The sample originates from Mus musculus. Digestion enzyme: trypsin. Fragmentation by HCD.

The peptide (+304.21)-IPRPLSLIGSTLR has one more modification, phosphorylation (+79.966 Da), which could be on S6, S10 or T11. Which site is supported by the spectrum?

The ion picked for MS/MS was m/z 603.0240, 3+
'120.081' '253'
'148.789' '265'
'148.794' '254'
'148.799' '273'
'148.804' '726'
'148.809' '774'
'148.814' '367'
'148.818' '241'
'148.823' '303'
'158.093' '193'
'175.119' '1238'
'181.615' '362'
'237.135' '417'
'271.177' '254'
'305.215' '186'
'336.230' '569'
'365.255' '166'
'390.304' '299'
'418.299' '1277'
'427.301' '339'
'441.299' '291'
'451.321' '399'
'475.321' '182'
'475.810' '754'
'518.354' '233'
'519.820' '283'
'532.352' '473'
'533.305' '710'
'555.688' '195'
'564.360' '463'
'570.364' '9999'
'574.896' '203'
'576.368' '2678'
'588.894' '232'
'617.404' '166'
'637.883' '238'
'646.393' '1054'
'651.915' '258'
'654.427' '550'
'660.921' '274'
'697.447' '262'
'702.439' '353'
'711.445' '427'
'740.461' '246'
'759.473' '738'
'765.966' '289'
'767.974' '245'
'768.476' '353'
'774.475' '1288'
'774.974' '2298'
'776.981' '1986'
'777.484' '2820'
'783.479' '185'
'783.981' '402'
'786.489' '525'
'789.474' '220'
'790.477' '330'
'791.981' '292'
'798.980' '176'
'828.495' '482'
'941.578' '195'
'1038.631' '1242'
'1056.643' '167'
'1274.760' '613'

Answer: S6 ((+304.21)-IPRPLS(+79.97)LIGSTLR). A fit to y(5) at 533.305, y(7) at 759.473 and b(8) at 1274.760 is obtained with S6 and not with S10. On the basis of y(5) at 533.305, y(7) at 759.473 and b(8) at 1274.760, the site that fits is S6, not T11.

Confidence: confident
Marked peaks: y(1)-NH3 158.093 | y(1) 175.119 | y(2)-NH3 271.177 | whole tag 305.215 | b(3)^2 336.230 | a(1) 390.304 | b(1) 418.299 | b(5)^2 441.299 | b(6)-H3PO4^2 475.810 | y(10)-H3PO4^2 519.820 | b(7)-H3PO4^2 532.352 | y(5) 533.305 | precursor-H3PO4^3 570.364 | b(8)-H3PO4^2 588.894 | b(9)-H3PO4^2 617.404 | b(8)^2 637.883 | y(6) 646.393 | b(3)-NH3 654.427 | b(10)-H3PO4^2 660.921 | b(11)-H3PO4^2 711.445 | y(7) 759.473 | y(8)-H3PO4 828.495 | y(9)-H3PO4 941.578 | y(10)-H3PO4 1038.631 | b(8) 1274.760